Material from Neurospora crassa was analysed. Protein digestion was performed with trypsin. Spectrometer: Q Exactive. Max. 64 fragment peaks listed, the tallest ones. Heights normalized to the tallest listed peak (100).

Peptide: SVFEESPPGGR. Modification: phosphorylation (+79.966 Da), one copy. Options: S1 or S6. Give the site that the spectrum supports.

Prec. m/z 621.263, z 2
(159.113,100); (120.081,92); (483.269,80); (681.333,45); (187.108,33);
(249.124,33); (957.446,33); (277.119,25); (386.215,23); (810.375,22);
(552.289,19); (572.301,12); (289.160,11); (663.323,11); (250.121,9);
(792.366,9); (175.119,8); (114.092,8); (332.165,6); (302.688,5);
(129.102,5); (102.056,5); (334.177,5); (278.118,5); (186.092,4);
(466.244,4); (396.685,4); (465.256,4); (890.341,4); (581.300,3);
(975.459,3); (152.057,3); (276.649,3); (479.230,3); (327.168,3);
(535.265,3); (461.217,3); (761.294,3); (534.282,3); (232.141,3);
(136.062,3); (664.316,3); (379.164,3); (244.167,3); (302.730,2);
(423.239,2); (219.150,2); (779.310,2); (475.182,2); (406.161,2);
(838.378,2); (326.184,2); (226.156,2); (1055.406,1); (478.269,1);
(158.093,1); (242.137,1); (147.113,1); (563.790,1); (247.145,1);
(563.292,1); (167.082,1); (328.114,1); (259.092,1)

b2 at 187.108, b3 at 334.177 and y7 at 779.310: consistent with S6, not with S1. The position is S6, as in SVFEES(ph)PPGGR.

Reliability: very strong
Explained peaks: 159.113 is a2; 120.081 is F immonium; 483.269 is y5; 681.333 is y7-H3PO4; 187.108 is b2; 249.124 is internal-FE-CO; 957.446 is y9-H3PO4; 277.119 is internal-FE; 386.215 is y4; 810.375 is y8-H3PO4; 552.289 is y6-H3PO4; 289.160 is y3; 175.119 is y1; 102.056 is E immonium; 334.177 is b3; 466.244 is y5-NH3; 890.341 is y8-H2O; 276.649 is y6-H3PO4(2+); 479.230 is y9-H3PO4(2+); 761.294 is y7-H2O; 232.141 is y2; 219.150 is internal-VF-CO; 779.310 is y7; 406.161 is internal-FEE; 158.093 is y1-NH3; 242.137 is y5(2+); 247.145 is internal-VF; 259.092 is internal-EE